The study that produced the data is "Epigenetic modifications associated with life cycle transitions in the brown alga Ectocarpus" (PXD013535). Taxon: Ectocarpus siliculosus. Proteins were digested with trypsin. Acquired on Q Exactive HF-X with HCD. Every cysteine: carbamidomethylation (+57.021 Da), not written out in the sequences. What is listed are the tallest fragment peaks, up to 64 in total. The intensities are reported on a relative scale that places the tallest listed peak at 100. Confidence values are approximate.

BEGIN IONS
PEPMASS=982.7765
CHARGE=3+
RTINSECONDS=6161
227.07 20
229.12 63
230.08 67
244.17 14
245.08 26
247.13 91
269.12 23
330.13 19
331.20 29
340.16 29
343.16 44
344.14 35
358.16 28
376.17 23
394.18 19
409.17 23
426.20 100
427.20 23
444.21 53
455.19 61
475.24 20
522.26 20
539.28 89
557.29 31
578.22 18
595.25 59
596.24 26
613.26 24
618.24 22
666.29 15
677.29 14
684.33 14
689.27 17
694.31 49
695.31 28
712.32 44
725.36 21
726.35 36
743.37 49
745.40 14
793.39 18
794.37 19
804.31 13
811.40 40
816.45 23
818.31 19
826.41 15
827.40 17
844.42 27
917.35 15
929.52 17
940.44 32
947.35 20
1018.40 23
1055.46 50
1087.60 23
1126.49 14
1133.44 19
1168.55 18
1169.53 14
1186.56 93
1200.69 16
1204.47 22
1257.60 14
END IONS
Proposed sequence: DNLTLWTSDQGEAEEAPGNADGTVVEDL (prob. 90%)
Formula: C123H188N32O52 | Monoisotopic mass: 2945.3050 Da | Precursor mass error: +0.9 ppm | Intensity explained: 57% | Bond coverage: 11 of 27 | Neutral mass: 2945.308 Da
Peak assignments:
227.07  int ED-H2O
229.12  y2-H2O
230.08  b2
245.08  int ED
247.13  y2
269.12  int PGN
330.13  int EAE
340.16  int APGN
343.16  b3
344.14  int VED
358.16  y3-H2O
376.17  y3
426.20  b4-H2O
444.21  b4
455.19  int PGNAD
475.24  y4
539.28  b5-H2O
557.29  b5
725.36  b6-H2O
726.35  b6-NH3
743.37  b6
826.41  b7-H2O
827.40  b7-NH3
844.42  b7
1168.55  y12-H2O
1169.53  y12-NH3
1186.56  y12
1257.60  y13